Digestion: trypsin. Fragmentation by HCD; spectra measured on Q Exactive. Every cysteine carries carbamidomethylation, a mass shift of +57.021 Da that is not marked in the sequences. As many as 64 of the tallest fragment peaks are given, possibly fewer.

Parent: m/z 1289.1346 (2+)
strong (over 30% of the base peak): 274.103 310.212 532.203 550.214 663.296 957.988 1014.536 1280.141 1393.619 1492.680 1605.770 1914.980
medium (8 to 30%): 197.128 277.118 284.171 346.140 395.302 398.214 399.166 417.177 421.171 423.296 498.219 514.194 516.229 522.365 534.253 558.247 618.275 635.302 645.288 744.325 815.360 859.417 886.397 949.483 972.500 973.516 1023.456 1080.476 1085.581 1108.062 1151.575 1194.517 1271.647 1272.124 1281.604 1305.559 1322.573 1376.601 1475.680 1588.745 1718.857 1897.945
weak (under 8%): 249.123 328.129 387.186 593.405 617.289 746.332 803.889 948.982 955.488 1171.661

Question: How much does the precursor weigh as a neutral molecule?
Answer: Using (m/z − 1.00728) × 2, the mass is 2576.255 Da.

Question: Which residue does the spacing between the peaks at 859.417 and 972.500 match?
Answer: Between the peaks lies a gap of 113.083, matching leucine or isoleucine (L/I), for which the residue mass is 113.084.

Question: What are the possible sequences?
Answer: EFSADIPVLIVAQNGHAAWCNHK, very strong, 99%

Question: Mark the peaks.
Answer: PV internal (197.128) | a2 (249.123) | SAD internal (274.103) | b2 (277.118) | y2 (284.171) | IPV internal (310.212) | b3-H2O (346.140) | SADI internal (387.186) | y3 (398.214) | b4-H2O (417.177) | FSAD internal (421.171) | IPVL internal (423.296) | PVLIV internal (522.365) | b5-H2O (532.203) | b5 (550.214) | y4 (558.247) | PVLIVA internal (593.405) | a6 (635.302) | b6-H2O (645.288) | b6 (663.296) | y5 (744.325) | y6 (815.360) | b8 (859.417) | y7 (886.397) | y17-NH3^2 (949.483) | y17^2 (957.988) | b9 (972.500) | y18^2 (1014.536) | y8 (1023.456) | y9 (1080.476) | b10 (1085.581) | y10 (1194.517) | precursor-H2O^2 (1280.141) | y11-NH3 (1305.559) | y11 (1322.573) | y12-NH3 (1376.601) | y12 (1393.619) | y13 (1492.680) | y14-NH3 (1588.745) | y14 (1605.770) | y15 (1718.857) | y17-NH3 (1897.945) | y17 (1914.980)

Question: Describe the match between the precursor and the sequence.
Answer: With a calculated m/z of 1289.1370, the error comes to -1.9 ppm.

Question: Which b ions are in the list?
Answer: b2, b5, b6, b8, b9 and b10.